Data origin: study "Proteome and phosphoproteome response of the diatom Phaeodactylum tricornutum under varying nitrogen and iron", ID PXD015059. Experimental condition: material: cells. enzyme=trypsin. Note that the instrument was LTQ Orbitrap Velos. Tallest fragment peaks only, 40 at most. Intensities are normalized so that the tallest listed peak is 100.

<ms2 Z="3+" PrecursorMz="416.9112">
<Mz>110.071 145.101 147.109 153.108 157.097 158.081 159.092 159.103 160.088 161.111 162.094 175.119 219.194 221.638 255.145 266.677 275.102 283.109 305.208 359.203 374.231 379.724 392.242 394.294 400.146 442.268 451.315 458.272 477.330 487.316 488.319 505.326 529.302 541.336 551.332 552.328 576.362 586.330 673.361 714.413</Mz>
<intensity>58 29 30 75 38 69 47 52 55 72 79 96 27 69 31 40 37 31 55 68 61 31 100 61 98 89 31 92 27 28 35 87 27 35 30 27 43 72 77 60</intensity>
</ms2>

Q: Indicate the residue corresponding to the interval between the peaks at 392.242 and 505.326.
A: Observed 113.084, residue mass 113.084, matched to leucine or isoleucine (L/I).

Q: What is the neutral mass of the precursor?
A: The m/z less the proton mass (1.00728), all multiplied by 3, is 1247.712 Da.

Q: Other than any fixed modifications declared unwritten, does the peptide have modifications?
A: Yes, the peptide bears an iTRAQ 8-plex tag on the N-terminus.

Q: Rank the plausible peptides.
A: [+304.2054]-SLASGAVSPR (confidence 0.99)

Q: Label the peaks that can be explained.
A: b1 = 392.24, y1 = 175.12, y4 = 458.27, b2 = 505.33, y7 = 673.36, y6 = 586.33, y3 = 359.20, b3 = 576.36, y2-NH3 = 255.15, b2-H2O = 487.32, a2 = 477.33, y5 = 529.30

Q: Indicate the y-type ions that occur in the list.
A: y1, y3, y4, y5, y6 and y7.

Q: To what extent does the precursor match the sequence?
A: The theoretical m/z is 416.9120, which gives an error of -1.8 ppm.

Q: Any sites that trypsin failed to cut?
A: Missed sites: 0.